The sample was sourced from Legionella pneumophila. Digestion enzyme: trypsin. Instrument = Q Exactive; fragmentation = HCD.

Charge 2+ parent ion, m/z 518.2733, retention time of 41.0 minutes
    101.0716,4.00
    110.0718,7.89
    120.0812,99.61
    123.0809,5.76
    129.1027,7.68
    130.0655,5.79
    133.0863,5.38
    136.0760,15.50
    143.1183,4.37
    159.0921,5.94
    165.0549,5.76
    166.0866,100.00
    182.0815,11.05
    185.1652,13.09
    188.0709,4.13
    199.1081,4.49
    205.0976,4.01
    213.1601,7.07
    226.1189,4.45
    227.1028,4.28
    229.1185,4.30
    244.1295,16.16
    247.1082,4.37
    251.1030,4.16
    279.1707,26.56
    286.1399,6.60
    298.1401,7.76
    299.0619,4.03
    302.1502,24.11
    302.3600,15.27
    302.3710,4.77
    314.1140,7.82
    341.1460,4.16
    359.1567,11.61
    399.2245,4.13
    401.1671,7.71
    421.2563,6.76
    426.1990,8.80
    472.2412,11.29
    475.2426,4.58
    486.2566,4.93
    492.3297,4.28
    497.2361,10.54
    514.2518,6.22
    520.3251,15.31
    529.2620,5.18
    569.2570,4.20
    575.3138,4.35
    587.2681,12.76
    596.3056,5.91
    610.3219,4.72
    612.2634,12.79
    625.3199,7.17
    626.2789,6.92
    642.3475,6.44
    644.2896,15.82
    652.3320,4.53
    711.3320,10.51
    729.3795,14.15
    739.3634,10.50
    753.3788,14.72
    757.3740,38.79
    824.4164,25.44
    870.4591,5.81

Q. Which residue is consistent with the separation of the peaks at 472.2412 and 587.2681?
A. Difference 115.0269, in line with aspartate (D) (residue mass 115.0269).

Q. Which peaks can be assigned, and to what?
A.
166.0866  y1
279.1707  y2
244.1295  b2
359.1567  b3
472.2412  b4
587.2681  b5
644.2896  b6
757.3740  b7
870.4591  b8
226.1189  b2-H2O
227.1028  b2-NH3
341.1460  b3-H2O
569.2570  b5-H2O
626.2789  b6-H2O
739.3634  b7-H2O
729.3795  a7
229.1185  int. DL
286.1399  int. LDG
399.2245  int. LDGI
401.1671  int. DLDG
120.0812  Imm-F

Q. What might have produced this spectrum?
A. DKDLDGIIF [confident]

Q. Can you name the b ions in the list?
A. b2, b3, b4, b5, b6, b7 and b8.

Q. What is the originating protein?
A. Penicillin-binding protein activator (O6C86_11135, A0AAP3MDR9), residues 508 to 516; number of other genes with the same peptide: 5.

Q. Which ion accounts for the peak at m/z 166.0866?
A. That peak, m/z 166.0866, is y1: the last residue (F), charge 1+.